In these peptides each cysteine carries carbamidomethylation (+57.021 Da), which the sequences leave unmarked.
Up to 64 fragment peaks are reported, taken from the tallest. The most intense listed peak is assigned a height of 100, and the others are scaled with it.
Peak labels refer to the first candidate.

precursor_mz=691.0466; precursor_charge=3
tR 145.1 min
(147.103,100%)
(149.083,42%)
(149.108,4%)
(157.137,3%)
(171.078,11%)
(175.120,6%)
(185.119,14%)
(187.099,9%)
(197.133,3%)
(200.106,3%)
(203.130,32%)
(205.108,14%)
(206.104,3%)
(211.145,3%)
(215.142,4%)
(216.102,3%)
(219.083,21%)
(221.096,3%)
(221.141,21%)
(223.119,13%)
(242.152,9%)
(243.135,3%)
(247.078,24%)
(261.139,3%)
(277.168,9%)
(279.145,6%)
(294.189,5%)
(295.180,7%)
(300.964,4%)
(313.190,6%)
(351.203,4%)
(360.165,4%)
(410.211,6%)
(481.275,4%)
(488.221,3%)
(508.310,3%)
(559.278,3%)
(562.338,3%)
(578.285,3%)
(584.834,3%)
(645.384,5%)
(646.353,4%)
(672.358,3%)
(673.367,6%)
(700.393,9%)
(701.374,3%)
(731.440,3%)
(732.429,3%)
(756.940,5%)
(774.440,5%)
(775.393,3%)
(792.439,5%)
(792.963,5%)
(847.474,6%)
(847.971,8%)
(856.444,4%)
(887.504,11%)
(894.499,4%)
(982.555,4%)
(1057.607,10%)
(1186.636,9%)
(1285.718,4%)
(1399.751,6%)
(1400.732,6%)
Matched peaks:
m/z 508.310: y4
m/z 645.384: y5 +H
m/z 887.504: y7 +LE
m/z 1057.607: y9 +GI
m/z 1186.636: y10 +E
m/z 1285.718: y11 +V
m/z 1399.751: y13 +GG
m/z 700.393: y13^2+
m/z 792.439: y15^2+ +AL
m/z 247.078: b2 +DM
m/z 360.165: b3 +I
m/z 488.221: b4 +Q
m/z 982.555: y8-H2O
m/z 847.474: y16-H2O^2+
m/z 847.971: y16-NH3^2+
m/z 219.083: a2
m/z 242.152: internal ALG
m/z 313.190: internal IQA
Top hit: DMIQALGGVEGILEHTLFK, probability 0.99
Precursor error: +17.4 ppm
Bonds covered: 10 of 18
Protein: Pre-mRNA-processing-splicing factor 8 (PRPF8, Q6P2Q9)
Protein's organism: Homo sapiens
Observed mass: 2070.118 Da

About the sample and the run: Sample organism: Homo sapiens. Conditions of this sample: strain: HK-2; material: cells; treatment: sodium oxalate. Proteins were subjected to digestion with trypsin. Spectra were acquired by HCD fragmentation; the instrument was Q Exactive.